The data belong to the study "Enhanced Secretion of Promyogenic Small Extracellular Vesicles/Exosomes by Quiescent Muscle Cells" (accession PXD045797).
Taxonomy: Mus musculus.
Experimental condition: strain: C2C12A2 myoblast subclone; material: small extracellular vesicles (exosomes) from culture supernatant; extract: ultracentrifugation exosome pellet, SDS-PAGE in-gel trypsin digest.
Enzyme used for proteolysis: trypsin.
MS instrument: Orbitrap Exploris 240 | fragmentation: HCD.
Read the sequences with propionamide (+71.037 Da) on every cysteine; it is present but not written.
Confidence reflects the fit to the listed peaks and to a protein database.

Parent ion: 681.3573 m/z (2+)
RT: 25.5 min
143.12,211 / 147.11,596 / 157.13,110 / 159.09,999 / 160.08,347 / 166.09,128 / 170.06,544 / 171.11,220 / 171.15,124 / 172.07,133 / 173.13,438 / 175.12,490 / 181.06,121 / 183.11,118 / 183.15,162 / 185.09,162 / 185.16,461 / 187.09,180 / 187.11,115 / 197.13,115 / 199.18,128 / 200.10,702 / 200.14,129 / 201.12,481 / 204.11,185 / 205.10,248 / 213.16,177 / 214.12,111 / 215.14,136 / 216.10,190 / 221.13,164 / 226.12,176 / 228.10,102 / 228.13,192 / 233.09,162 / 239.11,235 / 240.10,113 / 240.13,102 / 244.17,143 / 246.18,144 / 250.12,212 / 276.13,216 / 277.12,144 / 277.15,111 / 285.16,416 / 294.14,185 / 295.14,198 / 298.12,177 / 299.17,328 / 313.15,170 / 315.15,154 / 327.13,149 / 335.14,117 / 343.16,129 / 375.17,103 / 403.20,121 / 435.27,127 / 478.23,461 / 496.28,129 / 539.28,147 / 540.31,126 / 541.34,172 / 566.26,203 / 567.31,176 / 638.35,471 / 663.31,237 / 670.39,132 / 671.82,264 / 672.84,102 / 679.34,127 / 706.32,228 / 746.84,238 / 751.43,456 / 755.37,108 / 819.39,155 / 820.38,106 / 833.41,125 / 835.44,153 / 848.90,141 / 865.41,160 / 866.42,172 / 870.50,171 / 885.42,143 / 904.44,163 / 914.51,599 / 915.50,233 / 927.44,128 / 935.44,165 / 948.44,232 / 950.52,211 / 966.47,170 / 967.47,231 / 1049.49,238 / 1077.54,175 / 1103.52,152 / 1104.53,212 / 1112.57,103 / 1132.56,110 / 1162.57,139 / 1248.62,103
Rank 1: LGNYYIAASYVK
Confidence: almost certain
Alternative assignments: none found
Formula: C65H96N14O18; Monoisotopic mass: 1360.7027 Da; Precursor error: -1.9 ppm; Intensity explained: 19%; Backbone bonds with an ion: 10 of 11; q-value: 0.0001; Source protein: Gamma-glutamyl hydrolase (Ggh, Q9Z0L8); Protein positions: 50-61; Taxon: Mus musculus
Peak annotations:
- 143.12: a2
- 147.11: y1
- 171.11: b2
- 246.18: y2
- 285.16: b3
- 496.28: y4
- 539.28: y9^2
- 567.31: y5
- 638.35: y6
- 672.84: p-NH3^2
- 751.43: y7
- 866.42: b8
- 914.51: y8
- 1077.54: y9
- 1248.62: y11